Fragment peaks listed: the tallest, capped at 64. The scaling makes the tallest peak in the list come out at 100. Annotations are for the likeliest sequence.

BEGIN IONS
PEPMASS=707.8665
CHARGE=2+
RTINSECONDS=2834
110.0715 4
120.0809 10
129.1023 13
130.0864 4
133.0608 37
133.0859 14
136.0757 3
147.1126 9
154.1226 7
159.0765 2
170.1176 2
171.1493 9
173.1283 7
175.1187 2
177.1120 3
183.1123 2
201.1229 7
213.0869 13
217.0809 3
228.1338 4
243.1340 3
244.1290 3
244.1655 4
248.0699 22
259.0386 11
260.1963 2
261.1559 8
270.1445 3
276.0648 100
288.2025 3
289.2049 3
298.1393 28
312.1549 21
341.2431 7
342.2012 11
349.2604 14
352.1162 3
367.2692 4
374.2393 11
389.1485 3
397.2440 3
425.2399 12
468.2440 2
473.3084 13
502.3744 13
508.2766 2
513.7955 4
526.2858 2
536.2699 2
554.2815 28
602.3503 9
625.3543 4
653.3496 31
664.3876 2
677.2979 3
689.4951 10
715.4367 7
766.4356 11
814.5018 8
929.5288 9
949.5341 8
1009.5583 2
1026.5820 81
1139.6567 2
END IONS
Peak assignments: 129.1023 is y1-H2O, 130.0864 is y1-NH3, 147.1126 is y1, 213.0869 is internal-PD, 228.1338 is internal-IN, 243.1340 is internal-LE, 244.1290 is y2-NH3, 248.0699 is a2, 261.1559 is y2, 276.0648 is b2, 312.1549 is internal-PDV, 342.2012 is internal-VLE, 374.2393 is y3, 389.1485 is b3, 425.2399 is internal-IPDV, 473.3084 is y4, 513.7955 is y9²⁺, 554.2815 is internal-PDVLE, 602.3503 is y5, 653.3496 is internal-PDVLEV, 715.4367 is y6, 814.5018 is y7, 929.5288 is y8, 1009.5583 is y9-NH3, 1026.5820 is y9, 1139.6567 is y10
Candidate sequences: {"DC(cam)IPDVLEVINK": "99%"}
Modified residues: carbamidomethylation on C2
Molecular formula: C61H103N15O21S
Theoretical neutral mass: 1413.7174 Da
Error: +0.8 ppm
Share of listed intensity explained: 63%
Bonds covered: 10 of 11
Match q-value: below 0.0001
Stretches of unproven order: D1-C2

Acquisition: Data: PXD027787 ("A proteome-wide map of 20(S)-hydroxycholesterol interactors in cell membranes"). Biological source: Mus musculus. Sample details: strain: NIH3T3; material: cell lysate; extract: biotinylated 20(S)-hydroxycholesterol probe pulldown. The protein sample was treated with trypsin for digestion. Fragmentation mode: HCD.